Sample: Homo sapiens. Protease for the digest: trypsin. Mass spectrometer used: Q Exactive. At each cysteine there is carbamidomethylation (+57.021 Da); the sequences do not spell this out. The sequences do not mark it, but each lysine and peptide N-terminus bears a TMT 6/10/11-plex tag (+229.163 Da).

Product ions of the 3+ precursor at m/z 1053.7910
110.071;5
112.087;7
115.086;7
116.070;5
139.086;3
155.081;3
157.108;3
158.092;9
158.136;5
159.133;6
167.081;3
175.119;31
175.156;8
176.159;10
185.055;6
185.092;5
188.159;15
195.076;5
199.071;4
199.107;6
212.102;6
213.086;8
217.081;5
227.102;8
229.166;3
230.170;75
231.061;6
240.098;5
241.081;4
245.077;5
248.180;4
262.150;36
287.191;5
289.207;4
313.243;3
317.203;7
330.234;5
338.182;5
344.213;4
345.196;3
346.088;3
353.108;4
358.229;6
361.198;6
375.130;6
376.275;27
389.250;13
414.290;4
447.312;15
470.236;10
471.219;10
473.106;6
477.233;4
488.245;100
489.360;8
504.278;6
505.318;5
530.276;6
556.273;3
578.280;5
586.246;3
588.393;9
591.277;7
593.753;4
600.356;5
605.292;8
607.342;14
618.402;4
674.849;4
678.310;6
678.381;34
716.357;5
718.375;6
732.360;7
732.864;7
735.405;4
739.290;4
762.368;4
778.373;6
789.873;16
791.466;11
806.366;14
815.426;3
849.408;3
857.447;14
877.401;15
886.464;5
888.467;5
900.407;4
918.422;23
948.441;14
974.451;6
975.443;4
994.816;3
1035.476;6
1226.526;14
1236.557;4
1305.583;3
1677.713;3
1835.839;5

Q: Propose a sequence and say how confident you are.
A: QSCLRPFTEDDAADPNDS(+79.97)DIDPESR
Estimated confidence: 90%

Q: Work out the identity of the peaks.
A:
  175.119 y1
  262.150 y2
  488.245 y4
  716.357 y6
  358.229 b1
  605.292 b3
  718.375 b4
  674.849 b9 2+
  732.360 b10 2+
  789.873 b11 2+
  1835.839 b14
  918.422 b14 2+
  157.108 y1-H2O
  158.092 y1-NH3
  470.236 y4-H2O
  471.219 y4-NH3
  586.246 y5-NH3
  900.407 y8-H3PO4
  1226.526 y11-H3PO4
  857.447 b5-NH3
  330.234 a1
  112.087 Imm-R-NH3
  230.170 intact tag
  732.864 b10 2+ isotope

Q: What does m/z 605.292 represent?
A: The identity of the m/z 605.292 peak is b3: the first 3 residues (QSC), charge 1+.

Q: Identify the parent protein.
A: Phospholipid-transporting ATPase ABCA1 (ABCA1, O95477), residues 1279 to 1303.

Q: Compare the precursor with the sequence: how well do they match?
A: The m/z should be 1053.7852 in theory, so the error is +5.5 ppm.